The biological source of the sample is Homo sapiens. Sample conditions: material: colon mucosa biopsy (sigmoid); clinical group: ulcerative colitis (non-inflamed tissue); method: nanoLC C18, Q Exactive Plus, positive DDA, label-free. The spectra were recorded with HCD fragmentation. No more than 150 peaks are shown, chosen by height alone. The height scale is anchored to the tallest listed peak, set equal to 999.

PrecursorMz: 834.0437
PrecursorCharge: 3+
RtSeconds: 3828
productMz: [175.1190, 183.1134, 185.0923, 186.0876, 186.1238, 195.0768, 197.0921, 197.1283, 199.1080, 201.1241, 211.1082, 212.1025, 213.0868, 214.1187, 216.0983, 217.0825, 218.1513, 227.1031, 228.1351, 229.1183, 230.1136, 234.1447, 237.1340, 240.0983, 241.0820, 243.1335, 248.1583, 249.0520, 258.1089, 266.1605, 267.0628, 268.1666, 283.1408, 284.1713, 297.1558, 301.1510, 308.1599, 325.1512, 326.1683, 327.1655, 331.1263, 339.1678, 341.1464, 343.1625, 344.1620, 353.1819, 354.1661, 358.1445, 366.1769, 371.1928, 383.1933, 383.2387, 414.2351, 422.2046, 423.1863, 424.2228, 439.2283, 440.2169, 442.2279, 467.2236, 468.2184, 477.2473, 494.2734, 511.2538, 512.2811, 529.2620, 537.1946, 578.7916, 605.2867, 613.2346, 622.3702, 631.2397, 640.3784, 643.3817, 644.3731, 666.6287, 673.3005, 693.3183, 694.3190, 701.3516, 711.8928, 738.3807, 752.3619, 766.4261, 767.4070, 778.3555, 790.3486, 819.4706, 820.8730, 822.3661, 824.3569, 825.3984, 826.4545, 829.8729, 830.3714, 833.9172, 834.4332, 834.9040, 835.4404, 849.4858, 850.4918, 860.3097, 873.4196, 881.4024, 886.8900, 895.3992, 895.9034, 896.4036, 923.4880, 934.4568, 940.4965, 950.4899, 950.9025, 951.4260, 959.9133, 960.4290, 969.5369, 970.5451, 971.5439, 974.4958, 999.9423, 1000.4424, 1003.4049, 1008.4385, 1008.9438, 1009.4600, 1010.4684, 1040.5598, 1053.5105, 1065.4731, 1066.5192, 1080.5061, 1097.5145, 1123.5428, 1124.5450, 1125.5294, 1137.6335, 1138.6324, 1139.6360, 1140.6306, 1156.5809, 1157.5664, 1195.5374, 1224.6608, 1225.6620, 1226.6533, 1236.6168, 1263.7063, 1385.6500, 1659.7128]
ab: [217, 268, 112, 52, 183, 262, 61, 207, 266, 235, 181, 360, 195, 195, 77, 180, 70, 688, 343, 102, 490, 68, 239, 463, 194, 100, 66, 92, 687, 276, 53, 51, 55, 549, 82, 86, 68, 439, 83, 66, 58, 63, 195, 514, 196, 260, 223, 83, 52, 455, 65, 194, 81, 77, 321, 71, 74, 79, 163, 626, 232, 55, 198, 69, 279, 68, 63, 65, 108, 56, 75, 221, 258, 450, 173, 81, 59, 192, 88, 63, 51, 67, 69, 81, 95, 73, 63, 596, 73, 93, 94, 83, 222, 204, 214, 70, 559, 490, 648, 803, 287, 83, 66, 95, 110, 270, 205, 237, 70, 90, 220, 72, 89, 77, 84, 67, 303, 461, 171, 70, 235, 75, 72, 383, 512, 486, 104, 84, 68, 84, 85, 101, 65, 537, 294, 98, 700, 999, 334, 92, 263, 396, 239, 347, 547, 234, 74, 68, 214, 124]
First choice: QELNPEMGTDNDSENWKEVHK
Confidence in the match: 0.99
Also possible: none found
Modifications: none; Molecular formula: C104H158N30O40S; Precursor error: +4.8 ppm; Observed mass: 2499.109 Da
Ion assignments:
284.1713 → y2
383.2387 → y3
512.2811 → y4
640.3784 → y5
826.4545 → y6
940.4965 → y7
1156.5809 → y9
578.7916 → y9²⁺
1385.6500 → y11
693.3183 → y11²⁺
829.8729 → y14²⁺
895.3992 → y15²⁺
959.9133 → y16²⁺
1008.4385 → y17²⁺
1065.4731 → y18²⁺
258.1089 → b2
371.1928 → b3
266.1605 → y2-H2O
494.2734 → y4-H2O
622.3702 → y5-H2O
820.8730 → y14-H2O²⁺
886.8900 → y15-NH3²⁺
950.9025 → y16-H2O²⁺
999.9423 → y17-NH3²⁺
240.0983 → b2-H2O
241.0820 → b2-NH3
353.1819 → b3-H2O
354.1661 → b3-NH3
467.2236 → b4-H2O
824.3569 → b7-H2O
230.1136 → a2
331.1263 → TDN internal
341.1464 → NPE internal
358.1445 → PEM internal
366.1769 → EVH internal
631.2397 → PEMGTD internal
830.3714 → y14²⁺ 13C
895.9034 → y15²⁺ 13C
896.4036 → y15²⁺ 13C2
1000.4424 → y17-NH3²⁺ 13C
1008.9438 → y17²⁺ 13C